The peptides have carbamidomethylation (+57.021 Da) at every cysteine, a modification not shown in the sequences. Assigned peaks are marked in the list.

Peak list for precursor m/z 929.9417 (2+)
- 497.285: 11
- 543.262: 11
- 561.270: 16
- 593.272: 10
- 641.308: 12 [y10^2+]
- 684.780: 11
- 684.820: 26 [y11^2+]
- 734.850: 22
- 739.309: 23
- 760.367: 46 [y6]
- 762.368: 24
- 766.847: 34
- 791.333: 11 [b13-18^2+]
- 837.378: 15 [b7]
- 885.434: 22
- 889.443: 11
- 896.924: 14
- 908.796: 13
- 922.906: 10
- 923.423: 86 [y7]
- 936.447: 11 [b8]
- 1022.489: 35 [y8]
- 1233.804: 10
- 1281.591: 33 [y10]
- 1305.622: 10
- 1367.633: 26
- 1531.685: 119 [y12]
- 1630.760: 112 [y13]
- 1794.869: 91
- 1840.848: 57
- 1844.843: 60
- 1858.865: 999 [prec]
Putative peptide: EVVYSCVVYHESM[Oxidation]IK - firm
Modifications: oxidation on M13; Mass error: +2.5 ppm; Bond coverage: 7 of 14

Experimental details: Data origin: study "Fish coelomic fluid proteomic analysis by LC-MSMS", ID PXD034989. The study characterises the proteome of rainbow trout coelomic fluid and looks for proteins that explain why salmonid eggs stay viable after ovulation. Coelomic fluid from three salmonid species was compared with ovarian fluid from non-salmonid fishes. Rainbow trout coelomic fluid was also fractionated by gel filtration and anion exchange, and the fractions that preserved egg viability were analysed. Enzyme: trypsin. Data acquired on timsTOF Pro.